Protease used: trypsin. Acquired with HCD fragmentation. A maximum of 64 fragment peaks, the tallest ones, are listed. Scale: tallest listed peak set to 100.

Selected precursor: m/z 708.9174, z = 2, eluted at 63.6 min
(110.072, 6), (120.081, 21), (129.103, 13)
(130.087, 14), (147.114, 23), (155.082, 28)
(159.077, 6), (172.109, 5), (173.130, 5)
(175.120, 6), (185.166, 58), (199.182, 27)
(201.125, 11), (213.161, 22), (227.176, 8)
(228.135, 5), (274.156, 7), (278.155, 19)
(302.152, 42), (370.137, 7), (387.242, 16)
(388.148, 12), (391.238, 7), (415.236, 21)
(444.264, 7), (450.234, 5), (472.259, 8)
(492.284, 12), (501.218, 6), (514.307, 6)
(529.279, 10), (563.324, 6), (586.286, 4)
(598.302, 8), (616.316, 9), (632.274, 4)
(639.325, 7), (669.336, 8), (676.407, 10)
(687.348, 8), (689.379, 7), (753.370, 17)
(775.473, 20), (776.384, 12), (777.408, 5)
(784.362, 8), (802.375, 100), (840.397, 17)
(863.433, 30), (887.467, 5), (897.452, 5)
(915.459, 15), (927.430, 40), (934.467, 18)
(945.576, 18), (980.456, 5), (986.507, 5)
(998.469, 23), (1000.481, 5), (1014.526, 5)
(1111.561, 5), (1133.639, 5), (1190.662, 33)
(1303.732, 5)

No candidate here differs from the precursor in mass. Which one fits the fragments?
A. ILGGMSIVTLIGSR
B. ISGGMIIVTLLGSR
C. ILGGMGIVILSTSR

Choose C, ILGGMGIVILSTSR. Match counts for b and y ions: 7 for A, 3 for B and 12 for C.

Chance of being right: 99%
Fragment annotation: {"y1": 175.120, "a2": 199.182, "b2": 227.176, "a5": 444.264, "y4": 450.234, "b5": 472.259, "b6": 529.279, "y5": 563.324, "y6": 676.407, "y7": 775.473, "y9": 945.576, "y11": 1133.639, "y12": 1190.662, "y13": 1303.732}
Probable second peptide in the scan: VLPGFLGGSADLASSNM(ox)TLMK (3+, m/z 709.03): y1 147.114, b2 213.161, y2 278.155, y3 391.238, y4 492.284, b5 514.307, y5 639.325, y6 753.370, y7 840.397, y8 927.430, y9 998.469, b11 1014.526